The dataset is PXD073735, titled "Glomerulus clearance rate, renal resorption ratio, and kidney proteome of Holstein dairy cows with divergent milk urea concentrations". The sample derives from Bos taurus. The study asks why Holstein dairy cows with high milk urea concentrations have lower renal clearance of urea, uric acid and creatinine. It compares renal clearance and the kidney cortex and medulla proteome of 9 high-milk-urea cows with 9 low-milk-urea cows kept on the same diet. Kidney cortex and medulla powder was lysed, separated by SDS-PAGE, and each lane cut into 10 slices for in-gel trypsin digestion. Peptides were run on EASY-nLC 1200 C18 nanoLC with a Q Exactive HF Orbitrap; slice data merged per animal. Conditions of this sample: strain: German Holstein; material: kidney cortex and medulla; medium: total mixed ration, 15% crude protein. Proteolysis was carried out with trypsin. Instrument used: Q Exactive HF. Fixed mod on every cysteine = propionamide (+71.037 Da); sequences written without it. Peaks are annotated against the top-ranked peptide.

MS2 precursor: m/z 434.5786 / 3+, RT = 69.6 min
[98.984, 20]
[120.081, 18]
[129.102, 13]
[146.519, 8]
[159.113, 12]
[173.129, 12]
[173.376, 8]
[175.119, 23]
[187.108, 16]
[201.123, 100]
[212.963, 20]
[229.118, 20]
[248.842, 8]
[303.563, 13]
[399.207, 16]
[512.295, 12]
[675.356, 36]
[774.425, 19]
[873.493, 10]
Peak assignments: y1 175.119, y3 399.207, y4 512.295, y5 675.356, y6 774.425, y7 873.493, b2 229.118, a2 201.123, int. SV-CO 159.113, int. SV 187.108
Best hit: DLLSVVYISHR, very strong
Explained intensity: 69%; Backbone bonds with an ion: 7 of 10; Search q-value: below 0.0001; Observed mass: 1300.714 Da